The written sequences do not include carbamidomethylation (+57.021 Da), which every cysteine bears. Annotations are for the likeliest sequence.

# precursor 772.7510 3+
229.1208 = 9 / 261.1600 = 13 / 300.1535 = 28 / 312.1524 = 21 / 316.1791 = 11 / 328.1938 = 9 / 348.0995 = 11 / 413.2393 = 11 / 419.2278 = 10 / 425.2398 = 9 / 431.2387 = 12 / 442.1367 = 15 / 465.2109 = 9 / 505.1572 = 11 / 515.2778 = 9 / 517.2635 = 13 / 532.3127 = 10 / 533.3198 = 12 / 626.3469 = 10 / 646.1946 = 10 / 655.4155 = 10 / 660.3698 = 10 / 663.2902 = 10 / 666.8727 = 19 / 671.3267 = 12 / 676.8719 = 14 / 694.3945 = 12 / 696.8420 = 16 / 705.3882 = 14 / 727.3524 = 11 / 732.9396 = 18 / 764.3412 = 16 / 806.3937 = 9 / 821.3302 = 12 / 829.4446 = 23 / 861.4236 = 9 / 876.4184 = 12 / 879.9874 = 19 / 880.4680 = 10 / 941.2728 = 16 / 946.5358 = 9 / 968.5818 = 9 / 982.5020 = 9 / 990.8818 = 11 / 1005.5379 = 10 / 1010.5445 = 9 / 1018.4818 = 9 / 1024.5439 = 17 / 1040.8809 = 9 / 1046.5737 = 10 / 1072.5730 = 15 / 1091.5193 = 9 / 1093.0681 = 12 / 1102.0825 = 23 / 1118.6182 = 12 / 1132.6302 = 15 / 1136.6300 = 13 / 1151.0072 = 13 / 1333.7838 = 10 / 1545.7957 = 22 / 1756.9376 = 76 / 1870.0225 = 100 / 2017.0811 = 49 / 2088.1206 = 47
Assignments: y9 1018.4818 | y14^2 829.4446 | y15 1756.9376 | y16 1870.0225 | y17 2017.0811 | y18 2088.1206 | y19^2 1102.0825 | b2 229.1208 | b3 300.1535 | y3-NH3 328.1938 | y19-H2O^2 1093.0681 | internal LEGI 413.2393
Sequence: LDAFLVLEQLRCN[Deamidated]GVLEGIR
Probability correct: 0.40
Other candidates: something unlisted [0.60]
Precursor neutral mass: 2315.231 Da

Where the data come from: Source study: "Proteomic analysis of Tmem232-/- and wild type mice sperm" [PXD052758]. The material is from Mus musculus. Protease: trypsin. The spectra were recorded on timsTOF Pro. Fragment m/z values are singly charged equivalents where a charge could be assigned, and as recorded otherwise.